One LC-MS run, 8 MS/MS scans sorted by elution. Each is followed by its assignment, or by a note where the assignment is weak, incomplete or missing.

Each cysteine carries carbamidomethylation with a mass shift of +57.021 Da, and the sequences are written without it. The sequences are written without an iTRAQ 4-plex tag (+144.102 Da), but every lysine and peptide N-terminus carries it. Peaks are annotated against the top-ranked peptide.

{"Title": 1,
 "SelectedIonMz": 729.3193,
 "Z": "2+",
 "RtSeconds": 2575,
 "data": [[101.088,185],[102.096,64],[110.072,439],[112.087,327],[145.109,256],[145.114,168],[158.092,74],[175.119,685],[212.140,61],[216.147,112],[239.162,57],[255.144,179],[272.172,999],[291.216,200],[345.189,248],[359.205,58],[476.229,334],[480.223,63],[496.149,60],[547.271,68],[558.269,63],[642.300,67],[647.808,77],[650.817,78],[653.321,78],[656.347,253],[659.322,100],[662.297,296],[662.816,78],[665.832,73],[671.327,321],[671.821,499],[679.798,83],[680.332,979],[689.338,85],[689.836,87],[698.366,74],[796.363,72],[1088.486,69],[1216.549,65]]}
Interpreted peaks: 175.12 -> y1; 272.17 -> y2; 359.21 -> y3; 216.15 -> b1; 345.19 -> b2; 476.23 -> b3; 547.27 -> b4; 662.30 -> b5; 158.09 -> y1-NH3; 255.14 -> y2-NH3; 698.37 -> y6-H3PO4; 1088.49 -> b9-H3PO4; 680.33 -> precursor-H3PO4 2+; 112.09 -> imm(R-NH3); 145.11 -> tag ion
Candidate: AEMADS[Phospho]NRSPR 70% or AEMADSNRS[Phospho]PR 30%
Taxon: Mus musculus

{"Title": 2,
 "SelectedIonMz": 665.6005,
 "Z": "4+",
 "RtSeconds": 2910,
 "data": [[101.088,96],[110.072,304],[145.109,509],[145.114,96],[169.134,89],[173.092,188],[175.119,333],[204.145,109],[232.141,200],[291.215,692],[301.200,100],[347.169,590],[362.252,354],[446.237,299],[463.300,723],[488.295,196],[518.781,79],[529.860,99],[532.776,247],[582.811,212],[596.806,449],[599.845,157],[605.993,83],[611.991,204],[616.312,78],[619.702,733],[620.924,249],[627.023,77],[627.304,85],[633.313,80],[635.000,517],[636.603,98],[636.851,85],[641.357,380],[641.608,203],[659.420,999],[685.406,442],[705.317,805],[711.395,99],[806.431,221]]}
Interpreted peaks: 291.22 -> y1; 362.25 -> y2; 463.30 -> y3; 659.42 -> y5; 232.14 -> b1; 347.17 -> b2; 446.24 -> b3; 705.32 -> b6; 532.78 -> b8 2+; 596.81 -> b9 2+; 611.99 -> b14 3+; 685.41 -> y11-H3PO4 2+; 204.15 -> a1; 173.09 -> int. TA; 488.30 -> int. SKQ; 145.11 -> tag ion
Candidate: SDVSGDSKQPTKGNS[Phospho]PVTAK 90% or SDVSGDSKQPT[Phospho]KGNSPVTAK 10%
Calculated mass: 2658.3713 Da | Intensity explained: 61% | Taxon: Mus musculus

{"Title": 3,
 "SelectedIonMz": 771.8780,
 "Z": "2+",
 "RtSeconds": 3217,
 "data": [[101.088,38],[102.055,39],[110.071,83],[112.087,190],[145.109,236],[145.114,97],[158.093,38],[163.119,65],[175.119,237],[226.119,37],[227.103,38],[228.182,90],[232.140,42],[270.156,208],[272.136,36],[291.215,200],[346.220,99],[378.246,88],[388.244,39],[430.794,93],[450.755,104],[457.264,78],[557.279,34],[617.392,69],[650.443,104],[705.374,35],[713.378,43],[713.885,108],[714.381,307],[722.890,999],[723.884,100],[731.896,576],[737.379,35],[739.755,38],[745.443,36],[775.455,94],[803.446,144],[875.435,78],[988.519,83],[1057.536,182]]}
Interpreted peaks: 175.12 -> y1; 875.44 -> y11; 988.52 -> y12; 232.14 -> b1; 388.24 -> b2; 158.09 -> y1-NH3; 272.14 -> y3-NH3; 1057.54 -> y13-H3PO4; 457.26 -> b3-H3PO4; 722.89 -> precursor-H3PO4 2+; 112.09 -> imm(R-NH3); 145.11 -> tag ion
Candidate: SRS[Phospho]LGGAVGSASGGR 90%
Calculated mass: 1541.7433 Da | Intensity explained: 43% | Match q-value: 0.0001 | Taxon: Mus musculus

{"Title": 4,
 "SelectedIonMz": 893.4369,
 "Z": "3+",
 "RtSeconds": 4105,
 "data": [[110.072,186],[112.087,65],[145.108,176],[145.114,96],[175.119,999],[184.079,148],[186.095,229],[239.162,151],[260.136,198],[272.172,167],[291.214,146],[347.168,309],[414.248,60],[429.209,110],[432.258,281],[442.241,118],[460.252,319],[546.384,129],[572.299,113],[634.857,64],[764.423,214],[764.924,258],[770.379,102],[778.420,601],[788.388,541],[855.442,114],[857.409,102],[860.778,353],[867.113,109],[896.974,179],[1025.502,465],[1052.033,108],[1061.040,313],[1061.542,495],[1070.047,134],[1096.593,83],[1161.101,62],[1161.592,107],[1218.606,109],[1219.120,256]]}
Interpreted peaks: 175.12 -> y1; 788.39 -> y7; 260.14 -> b1; 347.17 -> b2; 460.25 -> b3; 778.42 -> b12 2+; 770.38 -> y7-H2O; 857.41 -> y8-H3PO4; 429.21 -> y8-H3PO4 2+; 1025.50 -> y10-H3PO4; 1061.04 -> y19-H3PO4 2+; 1161.10 -> y21-H3PO4 2+; 442.24 -> b3-H2O; 896.97 -> b15-H3PO4 2+; 432.26 -> a3; 860.78 -> precursor-H3PO4 3+; 112.09 -> imm(R-NH3); 145.11 -> tag ion; 1061.54 -> y19-H3PO4 2+ iso1
Candidate: DSLPSGPREEAKPAS[Phospho]PSSVQDR 90%
Calculated mass: 2677.2952 Da | Intensity explained: 66% | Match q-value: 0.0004 | Taxon: Mus musculus

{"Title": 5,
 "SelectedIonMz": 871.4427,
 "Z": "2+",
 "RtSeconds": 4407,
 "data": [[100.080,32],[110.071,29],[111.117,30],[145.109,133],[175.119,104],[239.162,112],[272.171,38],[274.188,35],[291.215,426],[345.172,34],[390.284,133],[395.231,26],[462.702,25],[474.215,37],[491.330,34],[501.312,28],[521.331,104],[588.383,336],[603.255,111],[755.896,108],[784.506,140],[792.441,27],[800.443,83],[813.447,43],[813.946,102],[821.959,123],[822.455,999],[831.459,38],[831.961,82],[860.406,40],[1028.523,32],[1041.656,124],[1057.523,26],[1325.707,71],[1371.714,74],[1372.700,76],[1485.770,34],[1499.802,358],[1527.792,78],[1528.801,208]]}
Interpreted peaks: 291.22 -> y1; 390.28 -> y2; 491.33 -> y3; 588.38 -> y4; 784.51 -> y6; 1041.66 -> y8; 521.33 -> y8 2+; 274.19 -> y1-NH3; 345.17 -> b2-H3PO4; 474.22 -> b3-H3PO4; 603.26 -> b4-H3PO4; 860.41 -> b6-H3PO4; 822.46 -> precursor-H3PO4 2+; 395.23 -> int. PVPT; 145.11 -> tag ion
Candidate: S[Phospho]MEETRPVPTVK 99%
Calculated mass: 1740.8725 Da | Intensity explained: 58% | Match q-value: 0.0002 | Taxon: Mus musculus

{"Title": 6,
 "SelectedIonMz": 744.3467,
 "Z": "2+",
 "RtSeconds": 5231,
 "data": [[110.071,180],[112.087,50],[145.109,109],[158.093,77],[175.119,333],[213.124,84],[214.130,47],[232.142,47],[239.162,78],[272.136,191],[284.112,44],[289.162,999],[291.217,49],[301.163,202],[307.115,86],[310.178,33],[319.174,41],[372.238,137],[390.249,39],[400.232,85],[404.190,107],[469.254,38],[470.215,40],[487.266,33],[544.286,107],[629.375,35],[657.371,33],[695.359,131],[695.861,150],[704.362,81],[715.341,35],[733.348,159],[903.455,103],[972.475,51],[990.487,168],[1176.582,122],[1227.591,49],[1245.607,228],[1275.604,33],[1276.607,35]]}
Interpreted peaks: 175.12 -> y1; 289.16 -> y2; 404.19 -> y3; 733.35 -> y6; 903.46 -> y8; 990.49 -> y9; 232.14 -> b1; 158.09 -> y1-NH3; 272.14 -> y2-NH3; 715.34 -> y6-H2O; 972.48 -> y9-H2O; 301.16 -> b2-H3PO4; 400.23 -> b3-H3PO4; 487.27 -> b4-H3PO4; 544.29 -> b5-H3PO4; 657.37 -> b6-H3PO4; 470.22 -> a3; 695.36 -> precursor-H3PO4 2+; 112.09 -> imm(R-NH3); 145.11 -> tag ion; 695.86 -> precursor-H3PO4 2+ iso1
Candidate: SS[Phospho]VSGISLEDNR 45% or S[Phospho]SVSGISLEDNR 40% or SSVS[Phospho]GISLEDNR 10%
Taxon: Mus musculus

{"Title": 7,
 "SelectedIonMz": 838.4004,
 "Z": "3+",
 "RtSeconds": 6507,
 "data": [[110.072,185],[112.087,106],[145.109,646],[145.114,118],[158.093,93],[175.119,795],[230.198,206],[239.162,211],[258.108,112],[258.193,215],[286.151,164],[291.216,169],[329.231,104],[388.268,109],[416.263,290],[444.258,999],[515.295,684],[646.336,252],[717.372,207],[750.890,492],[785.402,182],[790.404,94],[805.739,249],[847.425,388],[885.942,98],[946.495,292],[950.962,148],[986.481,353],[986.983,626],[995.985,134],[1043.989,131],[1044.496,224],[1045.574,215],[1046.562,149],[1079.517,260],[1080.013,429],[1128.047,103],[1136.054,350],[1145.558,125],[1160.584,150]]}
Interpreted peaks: 175.12 -> y1; 416.26 -> y3; 790.40 -> y7; 847.43 -> y8; 946.50 -> y9; 1045.57 -> y10; 1160.58 -> y11; 750.89 -> y14 2+; 258.19 -> b1; 329.23 -> b2; 444.26 -> b3; 515.30 -> b4; 646.34 -> b5; 717.37 -> b6; 158.09 -> y1-NH3; 286.15 -> y2-NH3; 785.40 -> y15-H3PO4 2+; 950.96 -> y18-H3PO4 2+; 986.48 -> y19-H3PO4 2+; 1043.99 -> y20-H3PO4 2+; 1079.52 -> y21-H3PO4 2+; 230.20 -> a1; 805.74 -> precursor-H3PO4 3+; 258.11 -> int. ADA; 112.09 -> imm(R-NH3); 145.11 -> tag ion; 986.98 -> y19-H3PO4 2+ iso1; 1044.50 -> y20-H3PO4 2+ iso1; 1080.01 -> y21-H3PO4 2+ iso1
Candidate: LADAMAES[Phospho]PSRDVVGSGTELQR 99%
Calculated mass: 2512.1751 Da | Intensity explained: 84% | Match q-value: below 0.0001 | Taxon: Mus musculus

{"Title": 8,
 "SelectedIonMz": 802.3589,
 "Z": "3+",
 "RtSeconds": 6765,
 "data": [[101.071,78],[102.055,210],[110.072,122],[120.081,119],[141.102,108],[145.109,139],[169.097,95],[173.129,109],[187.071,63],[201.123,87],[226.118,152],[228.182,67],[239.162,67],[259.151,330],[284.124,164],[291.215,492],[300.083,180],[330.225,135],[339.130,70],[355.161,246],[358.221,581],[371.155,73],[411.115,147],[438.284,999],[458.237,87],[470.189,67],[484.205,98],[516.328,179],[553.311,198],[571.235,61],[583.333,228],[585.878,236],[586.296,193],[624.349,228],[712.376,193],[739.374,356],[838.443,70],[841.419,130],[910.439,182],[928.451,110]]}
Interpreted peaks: 291.22 -> y1; 438.28 -> y2; 553.31 -> y3; 624.35 -> y4; 739.37 -> y5; 838.44 -> y6; 259.15 -> b1; 358.22 -> b2; 583.33 -> b4; 712.38 -> b5; 841.42 -> b6; 928.45 -> b7; 910.44 -> b7-H2O; 330.23 -> a2; 173.13 -> int. SL-CO; 187.07 -> int. DA; 201.12 -> int. SL; 226.12 -> int. PQ; 355.16 -> int. PQE; 484.21 -> int. PQEE; 571.24 -> int. PQEES; 101.07 -> imm(Q); 102.06 -> imm(E); 120.08 -> imm(F); 145.11 -> tag ion
Candidate: NVPQEESLEDS[Phospho]DVDADFK 85% or NVPQEES[Phospho]LEDSDVDADFK 10%
Calculated mass: 2404.0563 Da | Intensity explained: 75% | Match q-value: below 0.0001 | Taxon: Mus musculus

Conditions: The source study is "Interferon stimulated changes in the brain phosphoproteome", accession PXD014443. The sample is from Mus musculus. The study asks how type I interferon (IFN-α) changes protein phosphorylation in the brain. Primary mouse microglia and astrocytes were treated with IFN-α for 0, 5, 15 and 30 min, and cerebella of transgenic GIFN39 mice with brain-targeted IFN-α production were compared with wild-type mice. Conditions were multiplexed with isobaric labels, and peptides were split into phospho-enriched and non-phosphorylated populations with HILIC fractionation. Experimental condition: material: primary astrocytes; extract: singly phosphorylated peptides; fraction: 2. The peptides result from digestion with trypsin. The peptides were measured on Q Exactive.